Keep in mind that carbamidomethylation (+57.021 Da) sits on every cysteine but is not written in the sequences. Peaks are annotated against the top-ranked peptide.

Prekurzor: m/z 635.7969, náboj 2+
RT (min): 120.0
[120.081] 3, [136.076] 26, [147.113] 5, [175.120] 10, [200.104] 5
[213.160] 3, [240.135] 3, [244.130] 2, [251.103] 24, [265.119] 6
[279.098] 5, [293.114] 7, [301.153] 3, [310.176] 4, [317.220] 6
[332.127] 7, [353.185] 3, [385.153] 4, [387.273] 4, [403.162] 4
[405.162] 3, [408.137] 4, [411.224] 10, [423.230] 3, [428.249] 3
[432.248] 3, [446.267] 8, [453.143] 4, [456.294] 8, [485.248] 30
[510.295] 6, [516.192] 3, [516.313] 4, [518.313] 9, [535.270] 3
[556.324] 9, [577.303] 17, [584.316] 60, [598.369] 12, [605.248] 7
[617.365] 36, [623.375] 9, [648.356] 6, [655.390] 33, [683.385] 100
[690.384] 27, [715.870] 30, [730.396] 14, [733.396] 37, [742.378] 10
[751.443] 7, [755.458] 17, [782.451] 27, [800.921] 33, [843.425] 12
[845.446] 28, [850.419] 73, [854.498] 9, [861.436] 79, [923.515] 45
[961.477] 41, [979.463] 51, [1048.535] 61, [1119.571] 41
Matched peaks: y(1)+ +K (147.113) | y(3)+ +AV (317.220) | y(4)+ +E (446.267) | y(5)+ +M (577.303) | y(6)+ +L (690.384) | y(7)+ +C (850.419) | y(8)+ +E (979.463) | y(4)-H2O+ (428.249) | b(4)-H2O+ (403.162) | imm(Y) (136.076)
First choice: GAYECLMEAVK, 0.99
PTMs: only the fixed ones
Calculated monoisotopic mass: 1269.5733 Da
Precursor mass error: +4.6 ppm
Backbone bonds with an ion: 7 of 10
Probable second peptide in the scan: DYELQLVTYK [z=2] - b(2)+ (279.098) | y(2)+ (310.176) | y(3)+ (411.224) | y(4)+ (510.295) | y(5)+ (623.375) | b(7)+ (861.436)

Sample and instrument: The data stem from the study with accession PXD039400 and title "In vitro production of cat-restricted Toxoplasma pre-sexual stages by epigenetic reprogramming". Organisms in this study: Homo sapiens and Toxoplasma gondii RH. Proteolysis was carried out with trypsin. Source instrument: Q Exactive HF.